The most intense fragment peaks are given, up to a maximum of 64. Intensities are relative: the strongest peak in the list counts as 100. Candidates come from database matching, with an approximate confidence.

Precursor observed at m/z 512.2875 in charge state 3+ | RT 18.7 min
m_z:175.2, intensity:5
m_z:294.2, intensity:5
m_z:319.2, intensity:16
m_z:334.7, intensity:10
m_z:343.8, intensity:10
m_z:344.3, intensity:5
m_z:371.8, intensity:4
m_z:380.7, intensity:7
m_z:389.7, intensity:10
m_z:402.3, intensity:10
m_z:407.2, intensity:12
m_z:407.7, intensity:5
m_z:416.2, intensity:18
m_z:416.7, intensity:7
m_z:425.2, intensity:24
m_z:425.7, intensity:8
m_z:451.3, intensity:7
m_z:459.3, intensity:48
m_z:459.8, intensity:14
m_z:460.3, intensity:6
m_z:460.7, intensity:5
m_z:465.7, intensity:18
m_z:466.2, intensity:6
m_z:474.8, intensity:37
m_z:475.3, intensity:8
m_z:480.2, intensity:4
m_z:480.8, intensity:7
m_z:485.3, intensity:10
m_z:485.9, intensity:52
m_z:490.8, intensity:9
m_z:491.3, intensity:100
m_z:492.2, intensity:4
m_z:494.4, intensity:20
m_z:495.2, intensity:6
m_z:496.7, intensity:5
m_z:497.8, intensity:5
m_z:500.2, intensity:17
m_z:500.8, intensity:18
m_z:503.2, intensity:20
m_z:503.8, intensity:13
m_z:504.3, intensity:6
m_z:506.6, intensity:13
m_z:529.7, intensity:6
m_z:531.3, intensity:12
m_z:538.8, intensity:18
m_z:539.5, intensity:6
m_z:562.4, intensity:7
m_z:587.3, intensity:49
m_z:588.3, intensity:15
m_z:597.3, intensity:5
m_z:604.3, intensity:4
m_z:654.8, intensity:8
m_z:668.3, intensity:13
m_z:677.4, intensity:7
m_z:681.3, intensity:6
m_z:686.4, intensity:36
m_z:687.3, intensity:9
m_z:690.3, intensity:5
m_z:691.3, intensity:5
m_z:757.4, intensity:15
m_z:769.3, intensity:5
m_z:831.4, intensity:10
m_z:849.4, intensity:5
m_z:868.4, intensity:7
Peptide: EK[+304.2071]DTAVQGNIR [99%]
Modified residues: a TMTpro tag on K2; Cleavages seen: 8 of 10; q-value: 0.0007; Species: Homo sapiens; Neutral mass: 1533.841 Da
Peak identities: 175.2: y1, 294.2: y5++, 343.8: y6++, 389.7: b4++, 402.3: y3, 416.2: b5-H2O++, 425.2: b5++, 459.3: y4, 465.7: b6-H2O++, 474.8: b6++, 506.6: parent-H2O+++, 538.8: b7++, 562.4: b2, 587.3: y5, 588.3: y5 isotope, 677.4: b3, 686.4: y6, 687.3: y6 isotope, 757.4: y7, 831.4: b5-H2O, 849.4: b5

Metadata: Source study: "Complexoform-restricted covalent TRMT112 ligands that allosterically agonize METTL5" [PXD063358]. Sample: Homo sapiens. Sample conditions: strain: Ramos; material: cells; extract: streptavidin enrichment of probe-labelled proteins (protein-directed ABPP); method: TMT multiplex, MS3, Orbitrap; multiplexed conditions: DMSO or competitors FWG-1A, FWG-1B, FWG-2A, FWG-2B (50 µM, 3 h) followed by alkyne probes FWG-3A, FWG-3B, FWG-4A, FWG-4B (10 µM, 1 h); fraction: 04. Proteolysis: trypsin. Peptide fragmentation: CID. Low-resolution MS/MS; allow 0.5 m/z on fragment masses.